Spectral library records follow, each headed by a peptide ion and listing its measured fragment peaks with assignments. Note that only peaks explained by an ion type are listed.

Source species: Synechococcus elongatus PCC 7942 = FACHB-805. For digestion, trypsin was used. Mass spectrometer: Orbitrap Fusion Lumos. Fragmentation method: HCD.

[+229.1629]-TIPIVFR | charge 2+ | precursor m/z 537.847
- 112.09: 13 "immonium R-NH3"
- 120.08: 50 "immonium F"
- 158.09: 22 "y1-NH3+"
- 175.12: 100 "y1+"
- 183.15: 10 "IP-CO internal"
- 211.14: 21 "IP internal"
- 230.17: 89 "whole tag"
- 303.22: 17 "a1+"
- 305.16: 37 "y2-NH3+"
- 310.21: 12 "PIV internal"
- 322.19: 11 "y2+"
- 331.22: 45 "b1+"
- 404.23: 12 "y3-NH3+"
- 416.31: 16 "a2+"
- 421.26: 8 "y3+"
- 444.30: 90 "b2+"
- 528.84: 9 "p-H2O++"
- 614.37: 13 "y5-NH3+"
- 626.44: 17 "a4+"
- 631.39: 57 "y5+"
- 654.44: 70 "b4+"
- 744.48: 20 "y6+"
- 753.51: 34 "b5+"
Estimated confidence: confident